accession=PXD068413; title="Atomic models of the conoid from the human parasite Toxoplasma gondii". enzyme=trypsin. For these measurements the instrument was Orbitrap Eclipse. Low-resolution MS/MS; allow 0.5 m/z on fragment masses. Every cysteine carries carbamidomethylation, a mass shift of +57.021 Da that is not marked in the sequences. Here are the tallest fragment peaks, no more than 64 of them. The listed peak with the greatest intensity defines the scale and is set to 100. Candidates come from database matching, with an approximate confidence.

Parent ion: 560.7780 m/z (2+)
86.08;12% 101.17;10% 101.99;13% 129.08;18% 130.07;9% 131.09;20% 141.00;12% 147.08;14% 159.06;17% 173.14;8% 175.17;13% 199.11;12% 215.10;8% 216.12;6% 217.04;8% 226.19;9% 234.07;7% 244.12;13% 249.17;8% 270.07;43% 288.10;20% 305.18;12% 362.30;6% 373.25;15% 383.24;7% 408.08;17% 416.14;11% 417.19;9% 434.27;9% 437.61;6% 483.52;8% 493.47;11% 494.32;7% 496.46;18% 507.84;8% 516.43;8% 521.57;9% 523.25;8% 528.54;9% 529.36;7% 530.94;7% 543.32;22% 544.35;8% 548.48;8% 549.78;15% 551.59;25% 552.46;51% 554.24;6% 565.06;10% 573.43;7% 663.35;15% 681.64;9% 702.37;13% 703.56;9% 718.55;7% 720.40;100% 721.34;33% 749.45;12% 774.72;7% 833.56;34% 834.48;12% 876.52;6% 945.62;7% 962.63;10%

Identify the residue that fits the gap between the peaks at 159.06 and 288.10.
Delta = 129.04; match: glutamate (E) (residue mass 129.04).

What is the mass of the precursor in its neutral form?
From (m/z − 1.00728) × 2 we get 1119.541 Da.

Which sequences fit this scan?
ASELGTQEASK
ID confidence: high

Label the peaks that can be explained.
L/I immonium = 86.08, y_1-H2O = 129.08, a_2 = 131.09, b_2-H2O = 141.00, y_1 = 147.08, b_2 = 159.06, y_2 = 234.07, b_3-H2O = 270.07, b_3 = 288.10, y_3 = 305.18, a_4 = 373.25, b_4-H2O = 383.24, y_4 = 434.27, y_6 = 663.35, y_7-H2O = 702.37, y_7 = 720.40, y_7+i = 721.34, y_8 = 833.56, y_8+i = 834.48, y_9 = 962.63

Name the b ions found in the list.
b2 and b3.